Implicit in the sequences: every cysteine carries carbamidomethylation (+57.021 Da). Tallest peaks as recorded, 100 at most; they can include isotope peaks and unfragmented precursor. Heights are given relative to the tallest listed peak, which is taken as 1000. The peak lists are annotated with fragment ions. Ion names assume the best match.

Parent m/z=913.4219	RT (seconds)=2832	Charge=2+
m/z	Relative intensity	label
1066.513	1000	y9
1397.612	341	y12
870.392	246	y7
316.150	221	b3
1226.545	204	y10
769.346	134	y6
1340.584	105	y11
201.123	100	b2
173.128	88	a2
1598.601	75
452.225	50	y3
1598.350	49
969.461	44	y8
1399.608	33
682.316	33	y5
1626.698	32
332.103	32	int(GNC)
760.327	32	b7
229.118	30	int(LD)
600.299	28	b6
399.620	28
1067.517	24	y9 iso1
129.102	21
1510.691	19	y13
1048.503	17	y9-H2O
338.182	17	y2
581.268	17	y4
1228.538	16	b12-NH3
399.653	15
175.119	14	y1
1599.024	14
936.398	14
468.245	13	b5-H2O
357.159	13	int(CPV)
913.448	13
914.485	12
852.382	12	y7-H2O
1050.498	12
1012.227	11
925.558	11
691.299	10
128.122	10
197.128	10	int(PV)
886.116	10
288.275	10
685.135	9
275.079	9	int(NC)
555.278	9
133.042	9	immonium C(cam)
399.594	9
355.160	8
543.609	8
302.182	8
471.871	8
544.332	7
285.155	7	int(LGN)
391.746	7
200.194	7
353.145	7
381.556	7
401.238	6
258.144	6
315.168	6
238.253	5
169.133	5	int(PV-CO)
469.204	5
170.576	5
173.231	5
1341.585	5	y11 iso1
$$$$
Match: SLDLGNCPVTSTENYR (high, 99%)
PTMs: only the fixed ones; Calculated monoisotopic mass: 1824.8312 Da; Bonds covered: 14 of 15; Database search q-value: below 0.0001; Neutral mass: 1824.829 Da; Order not fixed by the main ion series: S1-L2

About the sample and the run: Origin (species): Schistosoma mansoni. Sample conditions: material: esophageal fragment of adult worm; time: adult, 45 days after mouse infection. Enzyme used for proteolysis: trypsin. The mass spectrometer used for acquisition was Q Exactive HF.